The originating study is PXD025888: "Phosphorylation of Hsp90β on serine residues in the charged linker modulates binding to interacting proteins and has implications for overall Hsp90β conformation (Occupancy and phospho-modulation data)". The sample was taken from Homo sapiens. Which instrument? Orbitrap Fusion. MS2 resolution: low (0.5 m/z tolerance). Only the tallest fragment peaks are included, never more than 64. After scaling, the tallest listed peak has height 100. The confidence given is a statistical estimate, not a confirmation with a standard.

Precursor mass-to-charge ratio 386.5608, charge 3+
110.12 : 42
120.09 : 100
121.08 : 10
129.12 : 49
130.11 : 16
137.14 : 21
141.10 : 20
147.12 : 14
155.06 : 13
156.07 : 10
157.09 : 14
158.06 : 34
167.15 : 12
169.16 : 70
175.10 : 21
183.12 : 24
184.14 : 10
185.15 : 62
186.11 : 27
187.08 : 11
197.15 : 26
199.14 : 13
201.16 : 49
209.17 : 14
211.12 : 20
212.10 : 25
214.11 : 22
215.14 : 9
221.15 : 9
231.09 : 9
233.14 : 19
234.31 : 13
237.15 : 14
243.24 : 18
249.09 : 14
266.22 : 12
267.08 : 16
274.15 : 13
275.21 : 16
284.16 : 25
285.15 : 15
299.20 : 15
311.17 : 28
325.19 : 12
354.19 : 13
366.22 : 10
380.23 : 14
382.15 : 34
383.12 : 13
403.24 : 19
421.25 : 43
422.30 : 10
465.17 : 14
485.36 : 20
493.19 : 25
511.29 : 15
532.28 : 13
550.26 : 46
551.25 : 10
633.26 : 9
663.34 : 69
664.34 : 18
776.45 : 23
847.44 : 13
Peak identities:
mz,ion
185.15,y1 +R(+10)
284.16,y2 +V
421.25,y3 +H
211.12,y3^2+
550.26,y4 +E
663.34,y5 +I
776.45,y6 +I
847.44,y7 +A
197.15,b2 +PV
311.17,b3 +N
382.15,b4 +A
167.15,y1-18
266.22,y2-18
403.24,y3-18
532.28,y4-18
169.16,a2
354.19,a4 or y9^3+
110.12,H immonium
422.30,y3 isotope
551.25,y4 isotope
664.34,y5 isotope
Candidate peptides:
#1 PVNAIIEHVR(+10) (confidence 99%)
Formula: C45[13C]6H86N12[15N]4O14; Monoisotopic mass: 1156.6592 Da; Explained intensity: 42%; Protein: Staphylococcal nuclease domain-containing protein 1 (SND1, Q7KZF4); Observed mass: 1156.661 Da